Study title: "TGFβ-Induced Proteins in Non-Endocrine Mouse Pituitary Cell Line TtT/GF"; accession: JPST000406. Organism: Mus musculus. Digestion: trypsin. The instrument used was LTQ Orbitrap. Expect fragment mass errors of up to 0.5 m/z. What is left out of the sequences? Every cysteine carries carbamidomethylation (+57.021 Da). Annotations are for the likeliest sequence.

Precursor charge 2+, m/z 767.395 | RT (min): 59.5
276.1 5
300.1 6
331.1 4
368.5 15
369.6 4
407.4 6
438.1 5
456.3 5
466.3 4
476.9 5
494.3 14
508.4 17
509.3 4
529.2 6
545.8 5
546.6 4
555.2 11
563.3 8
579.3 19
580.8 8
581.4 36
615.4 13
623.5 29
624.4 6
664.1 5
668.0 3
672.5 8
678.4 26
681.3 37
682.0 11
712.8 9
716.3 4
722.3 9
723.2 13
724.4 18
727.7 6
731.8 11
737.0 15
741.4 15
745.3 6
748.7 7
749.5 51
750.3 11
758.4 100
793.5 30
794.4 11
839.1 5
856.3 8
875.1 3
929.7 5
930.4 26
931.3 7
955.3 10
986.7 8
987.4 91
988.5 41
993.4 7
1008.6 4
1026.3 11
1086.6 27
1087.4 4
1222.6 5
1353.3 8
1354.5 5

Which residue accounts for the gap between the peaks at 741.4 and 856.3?
The gap equals 114.9 and corresponds to aspartate (D), which has a residue mass of 115.0.

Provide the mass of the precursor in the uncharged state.
1532.775 Da, the result of (m/z minus 1.00728) times 2.

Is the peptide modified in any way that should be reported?
Yes, report a heavy SILAC label on R14.

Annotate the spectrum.
407.4: y(3)
508.4: y(4)
579.3: y(5)
678.4: y(6)
793.5: y(7)
930.4: y(8)
987.4: y(9)
494.3: y(9)++
1086.6: y(10)
681.3: y(12)++
731.8: y(13)++
741.4: b(7)
856.3: b(8)
955.3: b(9)
1026.3: b(10)
276.1: y(2)-H2O
529.2: b(5)-H2O
723.2: b(7)-H2O
1222.6: b(12)-H2O
758.4: p-H2O++
509.3: y(4) isotope
794.4: y(7) isotope
931.3: y(8) isotope
988.5: y(9) isotope
1087.4: y(10) isotope

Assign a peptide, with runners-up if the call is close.
1) ATDCVGHDVATLLR(+6) [99%]

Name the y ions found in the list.
y3, y4, y5, y6, y7, y8, y9, y10, y12 and y13.

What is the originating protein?
Hexokinase-1 (Hk1, P17710), residues 681 to 694.

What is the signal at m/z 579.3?
The identity of the m/z 579.3 peak is y(5): the last 5 residues (ATLLR), charge 1+.

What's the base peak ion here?
m/z 758.4 is labelled p-H2O++, which refers to the whole peptide after loss of water.